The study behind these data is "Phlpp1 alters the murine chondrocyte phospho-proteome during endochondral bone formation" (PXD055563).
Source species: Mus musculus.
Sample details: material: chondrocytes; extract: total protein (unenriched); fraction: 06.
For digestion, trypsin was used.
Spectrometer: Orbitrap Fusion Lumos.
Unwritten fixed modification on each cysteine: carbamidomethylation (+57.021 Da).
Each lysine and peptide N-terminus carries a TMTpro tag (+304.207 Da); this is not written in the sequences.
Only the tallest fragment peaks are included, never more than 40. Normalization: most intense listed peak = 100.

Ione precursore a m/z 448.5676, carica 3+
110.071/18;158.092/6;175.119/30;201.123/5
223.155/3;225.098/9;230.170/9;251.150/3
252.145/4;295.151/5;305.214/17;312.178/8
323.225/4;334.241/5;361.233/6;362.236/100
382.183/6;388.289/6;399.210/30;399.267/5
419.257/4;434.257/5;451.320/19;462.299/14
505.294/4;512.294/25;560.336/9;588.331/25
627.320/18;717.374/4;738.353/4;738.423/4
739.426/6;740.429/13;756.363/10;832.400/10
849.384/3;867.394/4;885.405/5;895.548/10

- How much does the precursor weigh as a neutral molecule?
  1342.681 Da, i.e. (m/z − 1.00728) × 3.

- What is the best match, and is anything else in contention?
  * GPEEDLSHR | 0.99

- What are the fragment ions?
  b1	362.236
y3	399.210
y1	175.119
y4	512.294
b3	588.331
y5	627.320
Imm-H	110.071
intact tag	305.214
b5	832.400
y6	756.363
internal SH	225.098
a3	560.336
y2	312.178
y3-NH3	382.183
y1-NH3	158.092
a1	334.241
y7	885.405
y2-NH3	295.151
internal LS	201.123
b4	717.374
y6-H2O	738.353
y7-H2O	867.394

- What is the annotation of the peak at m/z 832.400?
  The peak at m/z 832.400 comes from b5, that is, the first 5 residues (GPEED), charge 1+.

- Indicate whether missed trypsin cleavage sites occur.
  None.

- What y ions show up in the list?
  y1, y2, y3, y4, y5, y6 and y7.